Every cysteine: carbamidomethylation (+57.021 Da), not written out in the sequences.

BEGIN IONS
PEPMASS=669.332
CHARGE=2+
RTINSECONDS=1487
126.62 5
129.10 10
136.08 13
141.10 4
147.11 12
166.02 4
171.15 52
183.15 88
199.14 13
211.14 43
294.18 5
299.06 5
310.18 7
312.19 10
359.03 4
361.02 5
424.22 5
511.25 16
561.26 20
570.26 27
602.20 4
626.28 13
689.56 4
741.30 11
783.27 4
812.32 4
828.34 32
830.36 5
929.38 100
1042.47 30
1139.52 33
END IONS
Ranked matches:
- VVPLTSDDSNYK, probability 0.99
Modifications: none; Share of listed intensity explained: 92%; Bonds covered: 10 of 11; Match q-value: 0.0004; Precursor neutral mass: 1336.649 Da; Order not shown by the fragments: none
Fragment ions:
- y1-H2O, 129.10
- immonium Y, 136.08
- y1, 147.11
- a2, 171.15
- int(PL-CO), 183.15
- b2, 199.14
- int(PL), 211.14
- int(PLT-H2O), 294.18
- y2, 310.18
- int(PLT), 312.19
- y3, 424.22
- y4, 511.25
- y10-H2O^2, 561.26
- y10^2, 570.26
- y5, 626.28
- y6, 741.30
- y7, 828.34
- y8, 929.38
- y9, 1042.47
- y10, 1139.52

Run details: Species of origin: Olea europaea subsp. europaea. Experimental condition: strain: cultivar Galega vulgar, embryogenic line; material: conditioned culture medium (secretome). Enzymatic digestion was performed using trypsin. Instrument used: Orbitrap Exploris 240.